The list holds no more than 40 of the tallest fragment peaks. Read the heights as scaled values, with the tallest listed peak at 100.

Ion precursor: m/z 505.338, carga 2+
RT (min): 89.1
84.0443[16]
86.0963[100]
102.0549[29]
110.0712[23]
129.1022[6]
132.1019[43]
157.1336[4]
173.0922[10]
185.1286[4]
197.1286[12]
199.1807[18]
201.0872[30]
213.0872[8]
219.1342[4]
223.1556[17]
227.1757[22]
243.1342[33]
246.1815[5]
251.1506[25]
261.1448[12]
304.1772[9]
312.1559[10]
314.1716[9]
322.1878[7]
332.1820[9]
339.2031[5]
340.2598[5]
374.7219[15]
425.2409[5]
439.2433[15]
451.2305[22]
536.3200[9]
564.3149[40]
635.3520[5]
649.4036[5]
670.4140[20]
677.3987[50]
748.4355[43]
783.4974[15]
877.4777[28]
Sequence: LLLPDVIKV
Confidence: 90%
Formula: C49H88N10O12; Calculated mass: 1008.6583 Da; Matched intensity: 27%; Protein: TBC1 domain family member 9 (TBC1D9, Q6ZT07); Species: Homo sapiens; Neutral mass: 1008.661 Da
Labelled peaks: 86.0963 imm(L/I), 227.1757 b2, 670.4140 y6, 199.1807 a2, 783.4974 y7, 312.1559 int. PDV, 425.2409 int. LPDV, 246.1815 y2, 340.2598 b3
Looks chimeric with: HLAELIAEL (2+), giving 132.1019 y1, 251.1506 b2, 261.1448 y2, 322.1878 b3, 332.1820 y3, 451.2305 b4, 564.3149 b5, 677.3987 b6, 748.4355 b7, 877.4777 b8

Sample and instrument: Sample: Homo sapiens. Recorded for this sample: run type: fraction series; strain: SK-N-MC expressing HLA-A*02:01; material: cells; health: Ewing sarcoma; treatment: interferon gamma; dose: 100 IU/mL; time: 24 h; extract: HLA class I peptides (bb7.2 immunoprecipitation); fraction: 4. The experiment did not involve protease digestion of the sample. Spectra were recorded on Orbitrap Fusion using HCD fragmentation.